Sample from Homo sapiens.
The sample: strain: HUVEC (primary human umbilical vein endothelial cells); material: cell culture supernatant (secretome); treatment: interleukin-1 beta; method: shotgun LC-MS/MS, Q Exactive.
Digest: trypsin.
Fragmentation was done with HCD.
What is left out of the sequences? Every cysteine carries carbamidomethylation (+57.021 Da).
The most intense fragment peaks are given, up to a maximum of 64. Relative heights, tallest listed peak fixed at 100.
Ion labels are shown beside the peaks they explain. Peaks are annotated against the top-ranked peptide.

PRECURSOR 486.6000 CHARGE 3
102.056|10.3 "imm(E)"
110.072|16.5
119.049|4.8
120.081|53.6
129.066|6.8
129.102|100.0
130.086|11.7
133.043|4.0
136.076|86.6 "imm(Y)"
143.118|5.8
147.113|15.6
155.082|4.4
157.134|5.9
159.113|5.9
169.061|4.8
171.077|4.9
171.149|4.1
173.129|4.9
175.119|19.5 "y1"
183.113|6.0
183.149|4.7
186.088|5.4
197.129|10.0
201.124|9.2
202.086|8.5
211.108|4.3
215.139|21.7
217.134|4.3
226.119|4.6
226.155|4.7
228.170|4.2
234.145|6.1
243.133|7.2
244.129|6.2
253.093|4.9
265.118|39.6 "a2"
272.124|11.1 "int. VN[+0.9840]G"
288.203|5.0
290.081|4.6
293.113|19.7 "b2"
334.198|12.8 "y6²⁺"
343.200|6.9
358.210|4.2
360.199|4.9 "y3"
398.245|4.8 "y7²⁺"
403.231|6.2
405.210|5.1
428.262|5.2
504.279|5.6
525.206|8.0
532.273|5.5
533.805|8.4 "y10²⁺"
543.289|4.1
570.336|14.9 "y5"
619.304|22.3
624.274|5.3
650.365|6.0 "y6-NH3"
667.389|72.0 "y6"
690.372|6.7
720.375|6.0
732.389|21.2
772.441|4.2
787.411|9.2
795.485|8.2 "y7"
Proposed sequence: YEVN[+0.9840]GVKPPIGQR
Assignment confidence: 85%
Not ruled out: nothing close
Error: +7.4 ppm
From protein: Bone morphogenetic protein 1 (BMP1, P13497)
Species: Homo sapiens
Precursor neutral mass: 1456.778 Da